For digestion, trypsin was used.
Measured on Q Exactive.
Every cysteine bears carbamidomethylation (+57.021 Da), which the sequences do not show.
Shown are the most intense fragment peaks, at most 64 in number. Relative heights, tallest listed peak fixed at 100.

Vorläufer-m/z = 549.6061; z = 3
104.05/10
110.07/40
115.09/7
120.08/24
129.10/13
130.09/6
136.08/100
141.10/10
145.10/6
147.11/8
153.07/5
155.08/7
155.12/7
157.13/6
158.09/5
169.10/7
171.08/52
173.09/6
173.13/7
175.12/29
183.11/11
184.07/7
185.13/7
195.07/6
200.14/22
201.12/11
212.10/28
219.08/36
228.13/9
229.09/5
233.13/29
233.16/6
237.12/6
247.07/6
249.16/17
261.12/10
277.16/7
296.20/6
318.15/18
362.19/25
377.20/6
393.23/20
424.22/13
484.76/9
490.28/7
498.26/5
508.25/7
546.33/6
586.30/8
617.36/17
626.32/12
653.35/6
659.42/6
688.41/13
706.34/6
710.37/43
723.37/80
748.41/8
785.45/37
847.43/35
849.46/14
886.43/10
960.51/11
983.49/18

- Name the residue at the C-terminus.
  R, that is, arginine.

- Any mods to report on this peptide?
  None to report.

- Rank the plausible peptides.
  * ATYLAGSPYPGAHWR, probability 99%

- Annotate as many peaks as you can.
  y1 at 175.12, y3 at 498.26, y5 at 626.32, y6 at 723.37, y6++ at 362.19, y7 at 886.43, y8 at 983.49, b2 at 173.09, y1-NH3 at 158.09, y6-NH3 at 706.34, b2-H2O at 155.08, b3-H2O at 318.15, a2 at 145.10, immonium H at 110.07, immonium Y at 136.08

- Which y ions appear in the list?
  y1, y3, y5, y6, y7 and y8.

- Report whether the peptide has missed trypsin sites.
  Count: 0.

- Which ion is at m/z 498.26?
  The m/z 498.26 peak is y3, meaning the last 3 residues (HWR), charge 1+.

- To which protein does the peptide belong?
  Small ribosomal subunit protein mS42 (rsm26, Q7S2H6), residues 189 to 203.